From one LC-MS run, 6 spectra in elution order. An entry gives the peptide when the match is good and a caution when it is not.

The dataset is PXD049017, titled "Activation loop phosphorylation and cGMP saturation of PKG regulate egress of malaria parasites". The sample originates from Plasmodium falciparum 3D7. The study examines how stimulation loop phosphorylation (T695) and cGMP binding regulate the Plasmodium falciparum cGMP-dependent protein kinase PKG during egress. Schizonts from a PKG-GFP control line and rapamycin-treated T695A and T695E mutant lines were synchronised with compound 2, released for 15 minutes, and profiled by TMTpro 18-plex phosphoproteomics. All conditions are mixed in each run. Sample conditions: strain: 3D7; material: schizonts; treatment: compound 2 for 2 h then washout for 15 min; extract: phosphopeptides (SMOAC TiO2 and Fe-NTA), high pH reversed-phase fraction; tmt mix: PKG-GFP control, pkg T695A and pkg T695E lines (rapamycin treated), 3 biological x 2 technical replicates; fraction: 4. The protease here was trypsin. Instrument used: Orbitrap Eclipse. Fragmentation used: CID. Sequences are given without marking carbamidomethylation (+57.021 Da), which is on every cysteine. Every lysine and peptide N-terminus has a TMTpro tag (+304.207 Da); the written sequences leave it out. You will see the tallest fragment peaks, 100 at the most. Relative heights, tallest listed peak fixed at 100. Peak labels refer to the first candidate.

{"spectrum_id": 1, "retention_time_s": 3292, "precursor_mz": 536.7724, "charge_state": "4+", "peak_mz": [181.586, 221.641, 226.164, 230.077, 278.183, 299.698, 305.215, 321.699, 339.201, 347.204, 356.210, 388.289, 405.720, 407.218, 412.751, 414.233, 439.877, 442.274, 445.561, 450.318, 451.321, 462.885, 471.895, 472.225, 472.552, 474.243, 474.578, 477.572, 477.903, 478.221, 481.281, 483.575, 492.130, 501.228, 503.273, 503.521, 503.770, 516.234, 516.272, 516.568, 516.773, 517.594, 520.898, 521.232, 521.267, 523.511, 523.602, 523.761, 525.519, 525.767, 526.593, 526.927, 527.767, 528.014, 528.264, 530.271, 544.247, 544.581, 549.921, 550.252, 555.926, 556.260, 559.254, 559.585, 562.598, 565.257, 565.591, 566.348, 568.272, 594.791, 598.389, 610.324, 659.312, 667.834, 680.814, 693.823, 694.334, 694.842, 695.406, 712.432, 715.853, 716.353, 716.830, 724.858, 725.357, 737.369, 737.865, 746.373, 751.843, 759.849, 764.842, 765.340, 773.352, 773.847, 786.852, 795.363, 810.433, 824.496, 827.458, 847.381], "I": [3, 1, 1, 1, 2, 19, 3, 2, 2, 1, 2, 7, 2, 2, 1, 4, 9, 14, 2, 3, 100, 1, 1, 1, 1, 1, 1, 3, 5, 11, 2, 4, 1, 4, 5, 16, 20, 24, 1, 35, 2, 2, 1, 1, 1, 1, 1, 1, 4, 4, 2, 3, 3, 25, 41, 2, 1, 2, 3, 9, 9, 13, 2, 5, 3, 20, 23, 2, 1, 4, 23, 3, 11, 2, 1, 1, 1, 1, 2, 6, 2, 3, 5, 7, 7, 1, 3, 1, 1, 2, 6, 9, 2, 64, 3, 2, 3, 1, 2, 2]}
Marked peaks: 221.64 [b1²⁺], 226.16 [y1²⁺], 230.08 [int. DN], 299.70 [y2²⁺], 305.22 [tag ion], 405.72 [y4-NH3²⁺], 414.23 [y4²⁺], 439.88 [b7³⁺], 442.27 [b1], 451.32 [y1], 478.22 [b8³⁺], 516.23 [b9³⁺], 516.57 [b9³⁺ M+1], 565.26 [b10³⁺], 565.59 [b10³⁺ M+1], 568.27 [y10³⁺], 598.39 [y2], 610.32 [b7-H3PO4²⁺], 659.31 [b7²⁺], 667.83 [b8-H3PO4²⁺], 695.41 [y3-NH3], 712.43 [y3], 716.83 [b8²⁺], 724.86 [b9-H3PO4²⁺], 725.36 [b9-H3PO4²⁺ M+1], 764.84 [b9-H2O²⁺], 765.34 [b9-NH3²⁺], 773.85 [b9²⁺], 810.43 [y4-NH3], 827.46 [y4], 847.38 [b10²⁺]
Candidate: HMT[Phospho]MRYIDNFK [fairly high]
Residues the ladder does not order: M2-I7

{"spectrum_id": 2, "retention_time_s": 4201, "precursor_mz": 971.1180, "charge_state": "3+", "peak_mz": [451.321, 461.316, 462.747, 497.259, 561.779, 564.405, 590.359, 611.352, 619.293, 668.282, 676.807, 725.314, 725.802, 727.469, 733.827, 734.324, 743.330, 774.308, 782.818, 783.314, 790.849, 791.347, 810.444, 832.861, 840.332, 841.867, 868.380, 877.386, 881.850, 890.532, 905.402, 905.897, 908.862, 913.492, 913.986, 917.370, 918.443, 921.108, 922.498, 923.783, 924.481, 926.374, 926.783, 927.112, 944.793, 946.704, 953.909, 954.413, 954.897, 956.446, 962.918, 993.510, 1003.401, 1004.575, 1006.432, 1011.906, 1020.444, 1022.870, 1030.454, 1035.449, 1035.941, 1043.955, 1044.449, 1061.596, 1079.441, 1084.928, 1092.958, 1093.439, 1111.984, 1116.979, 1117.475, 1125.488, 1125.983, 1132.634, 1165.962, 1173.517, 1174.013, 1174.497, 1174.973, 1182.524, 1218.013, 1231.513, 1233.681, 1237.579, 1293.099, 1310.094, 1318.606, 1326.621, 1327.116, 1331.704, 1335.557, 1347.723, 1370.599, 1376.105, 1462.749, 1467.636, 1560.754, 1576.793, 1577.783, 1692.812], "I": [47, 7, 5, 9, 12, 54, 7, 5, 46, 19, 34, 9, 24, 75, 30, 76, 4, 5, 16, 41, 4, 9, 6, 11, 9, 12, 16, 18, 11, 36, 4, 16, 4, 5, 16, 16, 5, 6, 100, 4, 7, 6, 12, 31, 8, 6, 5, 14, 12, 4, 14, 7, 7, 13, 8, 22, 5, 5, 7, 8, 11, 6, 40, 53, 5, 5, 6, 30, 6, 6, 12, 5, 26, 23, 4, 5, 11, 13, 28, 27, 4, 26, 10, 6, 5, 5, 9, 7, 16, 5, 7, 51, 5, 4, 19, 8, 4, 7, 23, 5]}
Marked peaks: 451.32 [y1], 461.32 [b1], 462.75 [b5²⁺], 497.26 [b6-H3PO4²⁺], 561.78 [b7-H3PO4²⁺], 564.41 [y2], 590.36 [b2], 619.29 [b8-H3PO4²⁺], 668.28 [b8²⁺], 727.47 [y3], 733.83 [b10-H3PO4²⁺], 774.31 [b10-NH3²⁺], 782.82 [b10²⁺], 790.85 [b11-H3PO4²⁺], 810.44 [b4], 881.85 [b12-NH3²⁺], 890.53 [y4], 905.40 [b14-H3PO4²⁺], 917.37 [b13-NH3²⁺], 924.48 [b5], 993.51 [b6-H3PO4], 1004.58 [y5], 1043.96 [b16-H3PO4²⁺], 1061.60 [y6], 1125.49 [b17-H3PO4²⁺], 1132.63 [y7], 1165.96 [b17-NH3²⁺], 1233.68 [y8], 1237.58 [b8-H3PO4], 1335.56 [b8], 1347.72 [y9], 1462.75 [y10], 1576.79 [y11]
Candidate: REGYNS[Phospho]EDNDNTAGNYYLK [high]
Residues the ladder does not order: G3-Y4, S6-D8

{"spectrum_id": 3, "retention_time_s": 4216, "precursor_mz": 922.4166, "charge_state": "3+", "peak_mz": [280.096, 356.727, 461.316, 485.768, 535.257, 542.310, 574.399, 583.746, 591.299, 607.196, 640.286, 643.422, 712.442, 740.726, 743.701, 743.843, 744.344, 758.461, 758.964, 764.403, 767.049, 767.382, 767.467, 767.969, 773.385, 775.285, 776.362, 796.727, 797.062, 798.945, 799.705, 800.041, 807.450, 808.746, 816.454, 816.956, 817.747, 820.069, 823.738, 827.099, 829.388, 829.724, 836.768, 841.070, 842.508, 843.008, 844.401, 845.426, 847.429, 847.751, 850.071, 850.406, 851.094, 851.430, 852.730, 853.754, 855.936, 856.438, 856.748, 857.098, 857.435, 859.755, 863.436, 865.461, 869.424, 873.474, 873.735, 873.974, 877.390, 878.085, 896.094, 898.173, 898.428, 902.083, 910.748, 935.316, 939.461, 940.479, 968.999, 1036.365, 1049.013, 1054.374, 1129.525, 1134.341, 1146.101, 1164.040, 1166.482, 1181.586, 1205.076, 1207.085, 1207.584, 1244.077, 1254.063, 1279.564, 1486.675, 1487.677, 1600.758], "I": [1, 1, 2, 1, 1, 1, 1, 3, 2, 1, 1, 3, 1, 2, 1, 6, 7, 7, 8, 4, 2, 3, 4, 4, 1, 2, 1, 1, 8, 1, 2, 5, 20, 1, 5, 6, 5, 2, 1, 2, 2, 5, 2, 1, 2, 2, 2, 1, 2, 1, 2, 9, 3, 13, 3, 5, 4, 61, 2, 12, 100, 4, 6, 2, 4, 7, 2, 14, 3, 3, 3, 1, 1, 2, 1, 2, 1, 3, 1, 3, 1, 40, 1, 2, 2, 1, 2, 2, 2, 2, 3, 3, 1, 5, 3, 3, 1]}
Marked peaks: 280.10 [y2], 461.32 [b1], 574.40 [b2], 583.75 [b6²⁺], 591.30 [b7-H3PO4²⁺], 640.29 [b7²⁺], 643.42 [b3-H3PO4], 743.84 [y11²⁺], 744.34 [y11²⁺ M+1], 807.45 [b8-H3PO4²⁺], 847.43 [b8-H2O²⁺], 856.44 [b8²⁺], 939.46 [b5-H3PO4], 940.48 [b10²⁺], 969.00 [b11²⁺], 1036.37 [y10-H2O], 1049.01 [b12²⁺], 1054.37 [y10], 1166.48 [b6], 1181.59 [b7-H3PO4], 1279.56 [b7], 1486.68 [y11], 1487.68 [y11 M+1]
Candidate: RLS[Phospho]S[Phospho]EEIKPAGCCSAACT [high]
Residues the ladder does not order: S3-E6, P9-A10, C13-A16, C17-T18

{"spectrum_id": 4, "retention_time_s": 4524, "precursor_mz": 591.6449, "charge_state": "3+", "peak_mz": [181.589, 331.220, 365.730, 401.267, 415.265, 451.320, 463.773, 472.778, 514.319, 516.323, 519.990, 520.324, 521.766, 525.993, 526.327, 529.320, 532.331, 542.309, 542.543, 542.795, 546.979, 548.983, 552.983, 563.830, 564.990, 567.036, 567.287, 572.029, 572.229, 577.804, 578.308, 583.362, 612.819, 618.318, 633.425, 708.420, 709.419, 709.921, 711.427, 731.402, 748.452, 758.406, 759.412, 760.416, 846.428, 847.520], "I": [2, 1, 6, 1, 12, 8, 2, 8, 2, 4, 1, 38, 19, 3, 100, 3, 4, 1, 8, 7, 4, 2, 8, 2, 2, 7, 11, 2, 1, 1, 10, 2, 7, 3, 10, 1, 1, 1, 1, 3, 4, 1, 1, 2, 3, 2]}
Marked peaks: 331.22 [b3²⁺], 365.73 [b4-H3PO4²⁺], 415.27 [b5-H3PO4²⁺], 451.32 [y1], 472.78 [b6-H3PO4²⁺], 521.77 [b6²⁺], 529.32 [b7-H3PO4²⁺], 578.31 [b7²⁺], 612.82 [b8-H3PO4²⁺], 618.32 [y2], 731.40 [y3], 748.45 [y4-H3PO4], 846.43 [y4], 847.52 [y5-H3PO4]
Candidate: RLSS[Phospho]VDLS[Phospho]K [fairly high]; else RLS[Phospho]SVDLS[Phospho]K [very low]
Residues the ladder does not order: R1-S3, S4-V5

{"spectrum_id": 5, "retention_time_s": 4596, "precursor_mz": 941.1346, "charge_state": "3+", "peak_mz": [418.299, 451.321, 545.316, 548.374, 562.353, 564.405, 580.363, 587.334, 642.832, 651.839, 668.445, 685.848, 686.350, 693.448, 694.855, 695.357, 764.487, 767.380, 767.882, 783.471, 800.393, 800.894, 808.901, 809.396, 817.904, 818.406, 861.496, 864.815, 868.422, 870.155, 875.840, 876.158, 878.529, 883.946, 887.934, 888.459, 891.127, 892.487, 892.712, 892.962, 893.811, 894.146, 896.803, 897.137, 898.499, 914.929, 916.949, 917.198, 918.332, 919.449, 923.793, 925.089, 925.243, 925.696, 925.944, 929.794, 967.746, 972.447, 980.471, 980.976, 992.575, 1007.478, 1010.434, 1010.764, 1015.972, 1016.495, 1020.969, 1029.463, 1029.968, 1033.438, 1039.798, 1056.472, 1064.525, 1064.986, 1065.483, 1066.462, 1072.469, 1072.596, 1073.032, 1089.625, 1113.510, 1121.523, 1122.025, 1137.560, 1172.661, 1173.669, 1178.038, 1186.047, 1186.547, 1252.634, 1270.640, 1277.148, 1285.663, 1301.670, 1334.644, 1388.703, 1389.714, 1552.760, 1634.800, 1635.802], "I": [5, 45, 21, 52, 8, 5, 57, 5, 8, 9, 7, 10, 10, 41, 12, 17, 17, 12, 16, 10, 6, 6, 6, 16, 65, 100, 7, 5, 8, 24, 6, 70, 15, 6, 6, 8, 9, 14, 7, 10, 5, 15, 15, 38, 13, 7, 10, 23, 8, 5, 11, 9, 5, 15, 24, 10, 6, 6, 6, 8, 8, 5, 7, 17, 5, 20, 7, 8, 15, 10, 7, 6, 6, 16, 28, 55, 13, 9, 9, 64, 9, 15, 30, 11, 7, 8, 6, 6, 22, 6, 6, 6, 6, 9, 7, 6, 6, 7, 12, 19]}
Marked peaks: 418.30 [b1], 451.32 [y1], 545.32 [y7²⁺], 562.35 [y2-H2O], 580.36 [y2], 642.83 [b9-NH3²⁺], 668.45 [b3], 685.85 [b10-H2O²⁺], 686.35 [b10-H2O²⁺ M+1], 693.45 [y3], 694.86 [b10²⁺], 695.36 [b10²⁺ M+1], 764.49 [y4], 767.38 [b11-H2O²⁺], 767.88 [b11-H2O²⁺ M+1], 783.47 [b4], 861.50 [y5-NH3], 868.42 [y12²⁺], 878.53 [y5], 898.50 [b5], 972.45 [b14²⁺], 980.47 [b15-H3PO4²⁺], 980.98 [b15-H3PO4²⁺ M+1], 992.58 [y6], 1029.46 [b15²⁺], 1029.97 [b15²⁺ M+1], 1056.47 [b16-NH3²⁺], 1064.99 [b16²⁺], 1065.48 [b16²⁺ M+1], 1072.60 [y7-NH3], 1089.63 [y7], 1121.52 [b17²⁺], 1122.03 [b17²⁺ M+1], 1172.66 [y8-H3PO4], 1173.67 [y8-H3PO4 M+1], 1186.05 [b18²⁺], 1252.63 [y8-H2O], 1270.64 [y8], 1301.67 [b9], 1388.70 [b10], 1389.71 [b10 M+1]
Candidate: IIHDDSTTNSYT[Phospho]PNNAIEK [low]; else IIHDDS[Phospho]TTNSYTPNNAIEK [very low]; else IIHDDSTT[Phospho]NSYTPNNAIEK [very low]; else IIHDDST[Phospho]TNSYTPNNAIEK [very low]

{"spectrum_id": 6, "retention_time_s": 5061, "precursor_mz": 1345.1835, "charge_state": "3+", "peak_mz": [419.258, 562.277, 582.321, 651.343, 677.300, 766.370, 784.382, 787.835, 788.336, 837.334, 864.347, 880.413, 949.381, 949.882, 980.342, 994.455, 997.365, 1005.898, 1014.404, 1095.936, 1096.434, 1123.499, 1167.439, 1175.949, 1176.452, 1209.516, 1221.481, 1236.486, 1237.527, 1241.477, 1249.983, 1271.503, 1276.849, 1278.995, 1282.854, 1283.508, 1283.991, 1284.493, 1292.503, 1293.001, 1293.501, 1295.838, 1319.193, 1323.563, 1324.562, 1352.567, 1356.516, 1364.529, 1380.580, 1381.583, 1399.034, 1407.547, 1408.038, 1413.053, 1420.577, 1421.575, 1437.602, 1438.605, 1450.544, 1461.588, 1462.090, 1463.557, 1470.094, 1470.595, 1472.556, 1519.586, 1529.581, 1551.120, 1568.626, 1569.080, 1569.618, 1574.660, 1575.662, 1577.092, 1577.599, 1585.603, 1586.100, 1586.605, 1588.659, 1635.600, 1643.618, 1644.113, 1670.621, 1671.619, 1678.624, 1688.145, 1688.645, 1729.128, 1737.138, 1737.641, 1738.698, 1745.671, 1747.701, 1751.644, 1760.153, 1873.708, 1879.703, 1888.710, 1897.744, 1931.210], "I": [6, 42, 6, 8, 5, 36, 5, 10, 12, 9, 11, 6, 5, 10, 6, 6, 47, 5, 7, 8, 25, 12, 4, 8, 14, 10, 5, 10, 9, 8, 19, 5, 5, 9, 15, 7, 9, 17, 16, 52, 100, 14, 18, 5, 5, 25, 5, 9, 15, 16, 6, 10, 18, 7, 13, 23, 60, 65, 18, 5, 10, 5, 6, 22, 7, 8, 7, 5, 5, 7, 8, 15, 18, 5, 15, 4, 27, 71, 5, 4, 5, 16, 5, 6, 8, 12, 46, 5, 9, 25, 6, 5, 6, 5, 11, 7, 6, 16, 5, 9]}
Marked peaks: 419.26 [b1], 562.28 [y4], 582.32 [b2], 651.34 [b3-H3PO4], 677.30 [y5], 766.37 [b4-H3PO4], 787.84 [y13²⁺], 788.34 [y13²⁺ M+1], 837.33 [y6], 864.35 [b4], 880.41 [b5-H3PO4], 949.38 [y15²⁺], 949.88 [y15²⁺ M+1], 980.34 [y7-NH3], 994.46 [b6-H3PO4], 997.37 [y7], 1096.43 [y8], 1123.50 [b7-H3PO4], 1209.52 [y9], 1221.48 [b7], 1249.98 [b17-H3PO4²⁺], 1283.99 [y20-NH3²⁺], 1284.49 [y20-NH3²⁺ M+1], 1292.50 [y20²⁺], 1323.56 [y10], 1324.56 [y10 M+1], 1352.57 [b9-H3PO4], 1380.58 [y11], 1381.58 [y11 M+1], 1420.58 [y12-NH3], 1437.60 [y12], 1438.61 [y12 M+1], 1450.54 [b9], 1470.09 [b22-H3PO4²⁺], 1574.66 [y13], 1575.66 [y13 M+1], 1577.09 [y25-NH3²⁺], 1577.60 [y25-NH3²⁺ M+1], 1585.60 [y25²⁺], 1670.62 [b24-NH3²⁺], 1897.74 [y15]
Candidate: NYS[Phospho]DNNENDSFCYECYHGGNLVCCDNCIR [high]
Residues the ladder does not order: S3-D4, N5-E7, N8-D9, S10-E14, C15-Y16, N26-R29